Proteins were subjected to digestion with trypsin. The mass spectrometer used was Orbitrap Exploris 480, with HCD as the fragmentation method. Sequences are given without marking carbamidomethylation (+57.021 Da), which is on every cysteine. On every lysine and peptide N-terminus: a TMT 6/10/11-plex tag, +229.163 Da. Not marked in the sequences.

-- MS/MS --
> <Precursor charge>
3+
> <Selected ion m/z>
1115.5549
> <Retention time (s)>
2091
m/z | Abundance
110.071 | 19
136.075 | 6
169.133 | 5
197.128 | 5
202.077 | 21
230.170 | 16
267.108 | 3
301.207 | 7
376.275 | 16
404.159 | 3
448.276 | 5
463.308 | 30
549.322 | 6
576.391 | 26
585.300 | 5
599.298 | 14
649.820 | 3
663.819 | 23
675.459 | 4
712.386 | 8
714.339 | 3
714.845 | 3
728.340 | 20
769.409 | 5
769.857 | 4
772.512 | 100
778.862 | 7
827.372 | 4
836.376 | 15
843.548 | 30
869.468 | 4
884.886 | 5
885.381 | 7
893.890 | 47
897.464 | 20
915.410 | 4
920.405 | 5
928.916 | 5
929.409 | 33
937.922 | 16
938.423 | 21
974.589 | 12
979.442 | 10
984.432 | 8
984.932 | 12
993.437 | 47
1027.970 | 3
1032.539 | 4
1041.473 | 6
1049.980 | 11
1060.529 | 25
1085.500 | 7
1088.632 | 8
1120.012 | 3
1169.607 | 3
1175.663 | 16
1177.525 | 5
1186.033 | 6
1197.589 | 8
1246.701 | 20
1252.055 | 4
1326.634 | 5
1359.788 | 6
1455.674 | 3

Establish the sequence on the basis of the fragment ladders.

Precursor: m/z 1115.5549; charge: 3+; neutral mass: 3343.643 Da.

Series: y; read from: C-terminus; start: water plus a proton (19.018):
y1 376.275: +357.257 = K(+229.16)
y2 463.308: +87.033 = S
y3 576.391: +113.083 = L/I
y4 675.459: +99.068 = V
y5 772.512: +97.053 = P
y6 843.548: +71.036 = A
y7 974.589: +131.041 = M
y8 1088.632: +114.043 = N
y9 1175.663: +87.031 = S
y10 1246.701: +71.038 = A
y11 1359.788: +113.087 = L/I
Gap between the last y ion and the whole peptide (MH+): 1984.86 = a gap, left open

For the b series, read from the N-terminus and start from a proton (1.007):
b1 301.207: +300.200 = A with the terminal +229.16
b2 448.276: +147.069 = F
b3 549.322: +101.046 = T
b4 712.386: +163.064 = Y
b5 769.409: +57.023 = G
b6 897.464: +128.055 = Q
b7 1060.529: +163.065 = Y
b8 1197.589: +137.060 = H
b9 1326.634: +129.045 = E
b10 1455.674: +129.040 = E

From b 1455.674, y 1359.788 and the neutral mass: 530.20 = a gap, left open

Combined: AFTYGQYHEE<530.20>LASNMAPVLSK. These steps give only the mass of each gap. Any L could be I.

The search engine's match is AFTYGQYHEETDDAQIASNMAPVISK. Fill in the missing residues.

TDDAQ accounts for the 530.20 gap (calc. 530.197).
Calculated mass 3343.644 Da; observed 3343.643 Da.

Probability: 99%
Labelled peaks: 772.512: y5 | 893.890: b13^2 | 993.437: b15^2 | 929.409: b14^2 | 463.308: y2 | 843.548: y6 | 576.391: y3 | 1060.529: b7 | 663.819: b9^2 | 728.340: b10^2 | 1246.701: y10 | 897.464: b6 | 110.071: immonium H | 1175.663: y9 | 376.275: y1 | 230.170: cleaved tag | 836.376: b12^2 | 599.298: b8^2 | 974.589: y7 | 984.932: b15-NH3^2 | 1049.980: b16^2 | 1088.632: y8 | 984.432: b15-H2O^2 | 1197.589: b8 | 712.386: b4 | 1085.500: b17^2 | 778.862: b11^2 | 301.207: b1 | 885.381: b13-NH3^2 | 549.322: b3 | 136.075: immonium Y | 1359.788: y11 | 1041.473: b16-NH3^2 | 1186.033: b19^2 | 1177.525: b19-NH3^2 | 169.133: int(PV-CO) | 448.276: b2 | 1326.634: b9 | 197.128: int(PV) | 769.409: b5 | 920.405: b14-H2O^2 | 884.886: b13-H2O^2 | 675.459: y4 | 827.372: b12-H2O^2 | 1032.539: a7 | 769.857: b11-H2O^2 | 869.468: a6 | 1120.012: b18-H2O^2 | 404.159: int(ASNM) | 1455.674: b10 | 267.108: int(HE)